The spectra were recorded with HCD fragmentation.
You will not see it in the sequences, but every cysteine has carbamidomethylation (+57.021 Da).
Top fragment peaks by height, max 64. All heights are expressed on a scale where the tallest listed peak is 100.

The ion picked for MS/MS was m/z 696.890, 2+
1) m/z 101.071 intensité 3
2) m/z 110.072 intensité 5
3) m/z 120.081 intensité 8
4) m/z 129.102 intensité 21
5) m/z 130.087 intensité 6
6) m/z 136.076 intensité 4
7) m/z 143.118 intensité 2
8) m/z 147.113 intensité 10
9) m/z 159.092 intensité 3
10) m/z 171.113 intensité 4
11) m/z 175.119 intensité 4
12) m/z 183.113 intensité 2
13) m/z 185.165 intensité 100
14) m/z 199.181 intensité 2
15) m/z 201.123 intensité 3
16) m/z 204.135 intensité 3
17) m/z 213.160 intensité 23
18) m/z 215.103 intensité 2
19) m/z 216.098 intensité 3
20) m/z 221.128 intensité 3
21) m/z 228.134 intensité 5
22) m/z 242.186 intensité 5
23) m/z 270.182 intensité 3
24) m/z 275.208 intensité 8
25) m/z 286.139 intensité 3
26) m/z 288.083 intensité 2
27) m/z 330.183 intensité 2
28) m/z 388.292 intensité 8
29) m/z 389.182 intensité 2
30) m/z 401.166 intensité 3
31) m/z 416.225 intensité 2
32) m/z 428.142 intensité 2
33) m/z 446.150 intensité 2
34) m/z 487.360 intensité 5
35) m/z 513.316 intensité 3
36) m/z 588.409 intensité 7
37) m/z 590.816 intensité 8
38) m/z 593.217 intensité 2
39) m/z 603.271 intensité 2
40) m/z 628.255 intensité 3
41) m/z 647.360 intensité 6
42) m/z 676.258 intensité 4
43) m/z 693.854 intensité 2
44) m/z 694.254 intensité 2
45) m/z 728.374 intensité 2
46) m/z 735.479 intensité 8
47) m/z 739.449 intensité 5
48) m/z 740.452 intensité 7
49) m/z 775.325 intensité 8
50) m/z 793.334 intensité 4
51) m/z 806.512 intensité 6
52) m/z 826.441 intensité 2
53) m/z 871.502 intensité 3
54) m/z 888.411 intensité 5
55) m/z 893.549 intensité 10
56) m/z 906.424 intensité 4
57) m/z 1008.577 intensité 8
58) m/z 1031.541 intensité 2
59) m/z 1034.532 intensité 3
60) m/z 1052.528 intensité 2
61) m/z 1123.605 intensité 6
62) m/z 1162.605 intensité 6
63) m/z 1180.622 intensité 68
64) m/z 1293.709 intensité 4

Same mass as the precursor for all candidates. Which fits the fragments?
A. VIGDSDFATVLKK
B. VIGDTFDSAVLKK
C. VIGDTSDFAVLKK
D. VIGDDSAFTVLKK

D - VIGDDSAFTVLKK. Matching b and y ions: 15 for A, 13 for B, 13 for C and 17 for D.

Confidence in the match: 0.99
Peak labels: 147.113 y1 | 275.208 y2 | 388.292 y3 | 487.360 y4 | 588.409 y5 | 735.479 y6 | 806.512 y7 | 893.549 y8 | 1008.577 y9 | 1123.605 y10 | 1180.622 y11 | 590.816 y11^2+ | 1293.709 y12 | 647.360 y12^2+ | 213.160 b2 | 270.182 b3 | 906.424 b9 | 129.102 y1-18 | 130.087 y1-17 | 1162.605 y11-18 | 888.411 b9-18 | 185.165 a2 | 242.186 a3 | 143.118 int(IG-28) | 171.113 int(IG) | 183.113 int(TV-18) | 201.123 int(TV) | 286.139 int(IGD) | 288.083 int(GDD) | 401.166 int(IGDD) | 120.081 F immonium